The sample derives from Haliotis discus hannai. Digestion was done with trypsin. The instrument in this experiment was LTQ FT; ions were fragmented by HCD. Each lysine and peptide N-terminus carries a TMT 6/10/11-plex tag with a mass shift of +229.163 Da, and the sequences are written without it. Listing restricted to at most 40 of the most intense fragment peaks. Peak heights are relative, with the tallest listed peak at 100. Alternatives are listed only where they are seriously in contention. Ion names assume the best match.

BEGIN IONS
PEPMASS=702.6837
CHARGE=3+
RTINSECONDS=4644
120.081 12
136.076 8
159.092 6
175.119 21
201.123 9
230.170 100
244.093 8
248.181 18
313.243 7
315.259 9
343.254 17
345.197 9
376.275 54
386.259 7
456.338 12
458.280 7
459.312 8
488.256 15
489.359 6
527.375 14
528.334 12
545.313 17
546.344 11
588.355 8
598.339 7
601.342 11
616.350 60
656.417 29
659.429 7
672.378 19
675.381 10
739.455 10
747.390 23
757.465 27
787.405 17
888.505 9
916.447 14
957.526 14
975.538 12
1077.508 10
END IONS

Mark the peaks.
175.119 → y(1)
230.170 → intact tag
345.197 → b(1)
458.280 → b(2)
488.256 → y(4)
545.313 → b(3)
588.355 → a(4)
598.339 → b(4)-18
601.342 → y(5)
616.350 → b(4)
672.378 → y(6)
747.390 → b(5)
787.405 → y(7)
916.447 → y(8)
1077.508 → b(8)

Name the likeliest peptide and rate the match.
DISAMQSDLEDAINAQR (confidence 0.99)

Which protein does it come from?
Paramyosin (A0A286QYA2), residues 656 to 672.

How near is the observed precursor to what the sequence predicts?
We calculate m/z 702.6827, so the error is +1.5 ppm.

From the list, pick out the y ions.
y1, y4, y5, y6, y7 and y8.

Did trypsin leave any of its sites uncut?
No.